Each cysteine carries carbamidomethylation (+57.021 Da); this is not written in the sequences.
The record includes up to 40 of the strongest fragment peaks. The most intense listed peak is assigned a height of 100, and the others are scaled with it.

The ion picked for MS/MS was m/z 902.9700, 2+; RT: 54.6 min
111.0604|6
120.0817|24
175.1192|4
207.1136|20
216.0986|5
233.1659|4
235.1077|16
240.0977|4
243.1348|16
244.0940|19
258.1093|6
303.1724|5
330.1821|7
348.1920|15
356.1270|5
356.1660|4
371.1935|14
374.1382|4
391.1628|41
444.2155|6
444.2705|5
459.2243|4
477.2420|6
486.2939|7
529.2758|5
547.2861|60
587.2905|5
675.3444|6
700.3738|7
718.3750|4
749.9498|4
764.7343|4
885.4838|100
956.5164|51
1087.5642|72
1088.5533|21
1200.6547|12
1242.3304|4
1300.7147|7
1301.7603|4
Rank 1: SFLEQIMAPLQPSTSR 99%
Modified residues: none | Molecular formula: C79H129N21O25S | Theoretical neutral mass: 1803.9189 Da | Error: +3.6 ppm | Cleavages seen: 10 of 15 | Protein match: Endosomal transmembrane epsin interactor 1 (ENTREP1, Q15884) | Protein positions: 379-394 | Protein's organism: Homo sapiens | Precursor neutral mass: 1803.925 Da
Peak annotations:
111.0604|6 (?)
120.0817|24 (imm. F)
175.1192|4 (y1)
207.1136|20 (a2)
216.0986|5 (?)
233.1659|4 (?)
235.1077|16 (b2)
240.0977|4 (int. EQ-H2O)
243.1348|16 (int. LE)
244.0940|19 (?)
258.1093|6 (int. EQ)
303.1724|5 (?)
330.1821|7 (b3-H2O)
348.1920|15 (b3)
356.1270|5 (?)
356.1660|4 (?)
371.1935|14 (int. LEQ)
374.1382|4 (?)
391.1628|41 (?)
444.2155|6 (?)
444.2705|5 (?)
459.2243|4 (b4-H2O)
477.2420|6 (b4)
486.2939|7 (?)
529.2758|5 (y5-H2O)
547.2861|60 (y5)
587.2905|5 (b5-H2O)
675.3444|6 (y6)
700.3738|7 (b6-H2O)
718.3750|4 (b6)
749.9498|4 (?)
764.7343|4 (?)
885.4838|100 (y8)
956.5164|51 (y9)
1087.5642|72 (y10)
1088.5533|21 (?)
1200.6547|12 (y11)
1242.3304|4 (?)
1300.7147|7 (?)
1301.7603|4 (?)

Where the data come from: The sample material stems from Homo sapiens. Fragmentation technique: HCD.